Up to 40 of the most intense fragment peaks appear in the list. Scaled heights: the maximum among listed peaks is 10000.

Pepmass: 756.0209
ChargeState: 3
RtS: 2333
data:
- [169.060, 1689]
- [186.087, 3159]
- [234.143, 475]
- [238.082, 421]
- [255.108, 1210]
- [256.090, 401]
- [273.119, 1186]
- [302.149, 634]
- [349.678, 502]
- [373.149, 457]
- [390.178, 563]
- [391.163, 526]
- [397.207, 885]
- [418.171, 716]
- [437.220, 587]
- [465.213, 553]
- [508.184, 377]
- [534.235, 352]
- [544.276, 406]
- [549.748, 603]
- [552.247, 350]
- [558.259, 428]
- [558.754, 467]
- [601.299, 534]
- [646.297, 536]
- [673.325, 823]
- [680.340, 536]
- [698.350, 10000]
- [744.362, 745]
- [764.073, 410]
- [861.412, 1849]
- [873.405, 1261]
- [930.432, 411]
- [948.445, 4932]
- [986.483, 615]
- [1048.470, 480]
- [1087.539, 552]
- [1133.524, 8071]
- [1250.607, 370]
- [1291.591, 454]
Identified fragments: {"646.30": "y11++", "948.45": "y8-H2O+", "1048.47": "y18++", "1133.52": "precursor++", "1291.59": "y11+"}
Best candidate: AVSEQVSHHPPMVAQFC(+57.02)EGR (uncertain)
Neutral mass: 2265.041 Da

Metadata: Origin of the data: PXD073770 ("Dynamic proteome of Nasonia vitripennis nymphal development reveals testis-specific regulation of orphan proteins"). Sampled organism(s): Nasonia vitripennis. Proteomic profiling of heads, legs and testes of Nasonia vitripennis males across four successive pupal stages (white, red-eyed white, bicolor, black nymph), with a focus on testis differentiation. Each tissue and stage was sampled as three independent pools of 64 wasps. Proteins were cut into peptides with trypsin. Instrument of acquisition: Q Exactive HF.